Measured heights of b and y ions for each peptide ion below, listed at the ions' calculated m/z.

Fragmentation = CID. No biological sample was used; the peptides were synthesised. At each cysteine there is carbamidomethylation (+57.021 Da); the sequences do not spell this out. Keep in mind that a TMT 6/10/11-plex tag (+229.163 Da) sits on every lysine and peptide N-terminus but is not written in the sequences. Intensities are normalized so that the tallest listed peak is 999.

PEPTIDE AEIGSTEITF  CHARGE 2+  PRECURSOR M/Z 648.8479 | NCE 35
	267.13/510 <y2>
	380.22/64 <y3>
	430.25/43 <b2>
	509.26/43 <y4>
	543.33/43 <b3>
	600.36/128 <b4>
	610.31/43 <y5>
	687.39/43 <b5>
	754.36/43 <y7>
	788.44/64 <b6>
	867.45/21 <y8>
	917.48/298 <b7>
	1030.56/999 <b8>
	1131.61/43 <b9>

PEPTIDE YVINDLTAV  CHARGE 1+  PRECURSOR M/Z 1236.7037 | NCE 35
	393.23/80 <b1>
	492.30/160 <b2>
	605.39/170 <b3>
	719.43/130 <b4>
	834.46/999 <b5>
	947.54/529 <b6>
	1048.59/649 <b7>
	1119.62/549 <b8>

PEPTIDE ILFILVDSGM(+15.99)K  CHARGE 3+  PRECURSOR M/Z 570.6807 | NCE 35
	262.16/40 <y2++>
	290.67/50 <y3++>
	334.19/130 <y4++>
	343.25/110 <b1>
	376.28/999 <y1>
	391.70/140 <y5++>
	441.23/170 <y6++>
	456.34/140 <b2>
	497.78/90 <y7++>
	523.31/320 <y2>
	554.32/80 <y8++>
	580.33/210 <y3>
	603.41/30 <b3>
	667.36/320 <y4>
	716.49/200 <b4>
	782.39/210 <y5>
	829.57/280 <b5>
	881.46/30 <y6>
	928.64/190 <b6>
	1043.67/50 <b7>
	1130.70/10 <b8>

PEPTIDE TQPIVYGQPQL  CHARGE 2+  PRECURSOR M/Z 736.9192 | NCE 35
	331.22/10 <b1>
	357.21/599 <y3>
	459.28/70 <b2>
	485.27/20 <y4>
	542.29/80 <y5>
	669.41/130 <b4>
	705.36/390 <y6>
	768.48/390 <b5>
	804.43/110 <y7>
	931.55/260 <b6>
	988.57/50 <b7>
	1014.56/60 <y9>
	1116.63/999 <b8>

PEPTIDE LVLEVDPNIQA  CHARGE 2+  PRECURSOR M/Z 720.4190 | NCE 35
	218.11/107 <y2>
	331.20/36 <y3>
	343.25/18 <b1>
	442.32/54 <b2>
	542.29/303 <y5>
	555.41/232 <b3>
	657.32/321 <y6>
	684.45/71 <b4>
	756.39/36 <y7>
	783.52/500 <b5>
	885.43/36 <y8>
	898.54/589 <b6>
	998.52/36 <y9>
	1097.58/18 <y10>
	1109.64/161 <b8>
	1222.72/999 <b9>

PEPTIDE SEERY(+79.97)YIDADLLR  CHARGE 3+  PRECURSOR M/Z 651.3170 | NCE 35
	288.20/30 <y2>
	317.20/60 <b1>
	366.20/130 <b4++>
	401.29/609 <y3>
	446.24/260 <b2>
	487.71/70 <b5++>
	489.77/30 <y8++>
	516.31/60 <y4>
	569.24/270 <b6++>
	575.29/130 <b3>
	587.35/599 <y5>
	611.28/120 <y9++>
	683.30/679 <b8++>
	689.33/220 <y10++>
	702.38/210 <y6>
	718.82/80 <b9++>
	731.39/20 <b4>
	753.85/170 <y11++>
	776.33/999 <b10++>
	815.46/100 <y7>
	818.37/60 <y12++>
	832.87/330 <b11++>
	889.42/180 <b12++>
	974.42/20 <b5>
	978.53/60 <y8>
	1137.48/20 <b6>
	1221.56/30 <y9>

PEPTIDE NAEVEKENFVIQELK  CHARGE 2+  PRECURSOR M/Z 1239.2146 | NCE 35
	344.21/30 <b1>
	376.28/179 <y1>
	489.36/686 <y2>
	544.29/373 <b3>
	618.40/447 <y3>
	643.36/149 <b4>
	674.89/45 <y9++>
	686.88/134 <b8++>
	746.46/328 <y4>
	760.41/119 <b9++>
	772.40/403 <b5>
	809.95/373 <b10++>
	853.52/403 <y10++>
	859.55/760 <y5>
	866.49/164 <b11++>
	918.04/253 <y11++>
	930.52/268 <b12++>
	958.61/403 <y6>
	967.57/507 <y12++>
	995.04/999 <b13++>
	1051.58/447 <b14++>
	1067.61/373 <y14++>
	1105.68/492 <y7>
	1129.66/477 <b6>
	1219.72/492 <y8>
	1258.70/477 <b7>
	1348.77/403 <y9>
	1372.75/447 <b8>
	1519.82/537 <b9>
	1618.88/895 <b10>
	1706.03/522 <y10>
	1731.97/671 <b11>
	1835.07/358 <y11>
	1860.03/224 <b12>
	1934.14/75 <y12>
	1989.07/328 <b13>

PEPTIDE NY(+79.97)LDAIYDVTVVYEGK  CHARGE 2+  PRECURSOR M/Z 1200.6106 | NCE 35
	344.21/10 <b1>
	376.28/170 <y1>
	433.30/200 <y2>
	562.34/110 <y3>
	587.24/100 <b2>
	619.85/30 <y9++>
	700.33/130 <b3>
	701.38/40 <y10++>
	725.40/559 <y4>
	757.92/40 <y11++>
	793.44/40 <y12++>
	815.35/999 <b4>
	824.47/619 <y5>
	850.95/40 <y13++>
	886.39/250 <b5>
	907.49/30 <y14++>
	923.54/290 <y6>
	999.47/609 <b6>
	1024.59/619 <y7>
	1029.01/50 <y15++>
	1123.66/769 <y8>
	1162.54/400 <b7>
	1238.68/320 <y9>
	1277.57/759 <b8>
	1376.63/370 <b9>
	1401.75/669 <y10>
	1477.68/50 <b10>
	1514.83/190 <y11>
	1576.75/110 <b11>
	1585.87/579 <y12>
	1675.82/290 <b12>
	1700.89/100 <y13>
	1813.98/50 <y14>
	1838.88/60 <b13>
	1967.92/60 <b14>

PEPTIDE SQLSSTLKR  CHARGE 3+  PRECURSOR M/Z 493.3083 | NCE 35
	175.12/175 <y1>
	266.69/18 <y2++>
	317.20/53 <b1>
	373.76/53 <y4++>
	445.26/210 <b2>
	460.79/123 <y6++>
	517.33/70 <y7++>
	532.38/18 <y2>
	558.34/158 <b3>
	581.36/158 <y8++>
	645.46/123 <y3>
	652.40/999 <b8++>
	732.41/70 <b5>
	746.51/18 <y4>
	833.54/88 <y5>
	920.57/18 <y6>
	946.54/18 <b7>

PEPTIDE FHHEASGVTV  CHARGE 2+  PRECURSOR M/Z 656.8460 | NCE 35
	219.13/30 <y2>
	375.22/10 <y4>
	377.24/20 <b1>
	426.22/130 <b5++>
	462.26/30 <y5>
	468.73/20 <y9++>
	469.74/70 <b6++>
	498.25/480 <b7++>
	514.30/100 <b2>
	533.29/70 <y6>
	547.78/999 <b8++>
	598.31/420 <b9++>
	651.36/30 <b3>
	780.40/110 <b4>
	799.39/30 <y8>
	851.44/80 <b5>
	936.45/10 <y9>
	938.47/30 <b6>
	995.49/20 <b7>
	1094.56/40 <b8>

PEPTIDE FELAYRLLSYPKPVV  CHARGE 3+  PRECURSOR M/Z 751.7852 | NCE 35
	314.21/79 <y3>
	377.24/158 <b1>
	384.76/53 <y5++>
	466.29/53 <y6++>
	505.29/447 <b6++>
	506.28/526 <b2>
	561.83/105 <b7++>
	566.35/105 <y8++>
	618.37/315 <b8++>
	619.37/315 <b3>
	622.89/105 <y9++>
	661.89/394 <b9++>
	671.47/158 <y4>
	690.40/473 <b4>
	700.95/158 <y10++>
	743.42/184 <b10++>
	768.52/946 <y5>
	782.48/237 <y11++>
	791.95/79 <b11++>
	818.00/342 <y12++>
	853.47/210 <b5>
	874.54/999 <y13++>
	931.58/289 <y6>
	939.06/604 <y14++>
	970.57/394 <b12++>
	1009.57/26 <b6>
	1018.61/342 <y7>
	1122.65/26 <b7>
	1131.70/184 <y8>
	1235.73/79 <b8>
	1244.78/158 <y9>
	1322.77/79 <b9>
	1485.83/210 <b10>